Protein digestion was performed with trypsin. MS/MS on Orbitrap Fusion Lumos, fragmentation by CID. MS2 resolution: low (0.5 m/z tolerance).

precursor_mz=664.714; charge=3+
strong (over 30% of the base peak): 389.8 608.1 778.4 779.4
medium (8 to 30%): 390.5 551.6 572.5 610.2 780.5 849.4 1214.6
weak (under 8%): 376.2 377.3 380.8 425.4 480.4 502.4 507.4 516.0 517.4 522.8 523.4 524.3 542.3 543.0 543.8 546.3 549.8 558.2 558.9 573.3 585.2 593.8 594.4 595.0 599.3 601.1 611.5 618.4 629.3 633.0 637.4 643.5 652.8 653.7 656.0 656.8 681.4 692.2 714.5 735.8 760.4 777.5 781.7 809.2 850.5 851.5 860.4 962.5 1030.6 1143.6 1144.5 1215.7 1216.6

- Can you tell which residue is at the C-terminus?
  Lysine [K].

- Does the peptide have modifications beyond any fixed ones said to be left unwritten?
  Yes: a TMT 6/10/11-plex tag on K3, oxidation on M13 and a TMT 6/10/11-plex tag on K14.

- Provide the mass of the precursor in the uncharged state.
  Neutral mass = 3 × (m/z − 1.00728) = 1991.120 Da.

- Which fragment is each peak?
  376.2 y1; 377.3 y1 13C; 389.8 y5 2+; 425.4 y6 2+; 480.4 b6 2+; 517.4 y8 2+; 523.4 y2; 524.3 y2 13C; 572.5 b8 2+; 608.1 b9 2+; 610.2 y3; 681.4 y4; 760.4 y5-H2O; 778.4 y5; 779.4 y5 13C; 849.4 y6; 850.5 y6 13C; 962.5 y7; 1030.6 b7; 1214.6 b9; 1215.7 b9 13C

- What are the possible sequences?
  MEK[TMT6plex]EIVALAPASM[Oxidation]K[TMT6plex] (very high, 99%)

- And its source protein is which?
  Actin (C5HIF7), residues 236 to 249.

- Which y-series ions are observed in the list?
  y1, y2, y3, y4, y5, y6, y7 and y8.

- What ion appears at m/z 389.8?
  The ion y5 2+ accounts for m/z 389.8: the last 5 residues (PASMK), charge 2+.

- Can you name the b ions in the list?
  b6, b7, b8 and b9.